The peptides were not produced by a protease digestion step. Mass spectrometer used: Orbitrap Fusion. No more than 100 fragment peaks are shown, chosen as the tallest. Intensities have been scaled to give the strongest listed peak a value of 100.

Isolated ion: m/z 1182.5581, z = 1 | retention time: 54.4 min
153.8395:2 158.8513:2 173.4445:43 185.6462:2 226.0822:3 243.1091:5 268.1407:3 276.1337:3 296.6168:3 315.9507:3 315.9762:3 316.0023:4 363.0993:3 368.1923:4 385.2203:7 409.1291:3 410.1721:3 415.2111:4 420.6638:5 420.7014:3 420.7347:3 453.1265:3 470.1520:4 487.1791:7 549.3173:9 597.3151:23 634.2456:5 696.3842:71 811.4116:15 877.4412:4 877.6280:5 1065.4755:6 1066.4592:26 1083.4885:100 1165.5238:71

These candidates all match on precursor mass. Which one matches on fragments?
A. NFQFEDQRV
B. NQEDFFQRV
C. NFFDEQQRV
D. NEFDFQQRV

The answer is NQEDFFQRV, option B. Matched b and y ions: 1 for A, 7 for B, 1 for C and 1 for D.

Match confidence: very strong, 99%
Fragment annotation:
549.3173 → y4
696.3842 → y5
811.4116 → y6
243.1091 → b2
487.1791 → b4
634.2456 → b5
1065.4755 → b8
470.1520 → b4-17
1165.5238 → prec-17
276.1337 → internal FQ
410.1721 → internal DFF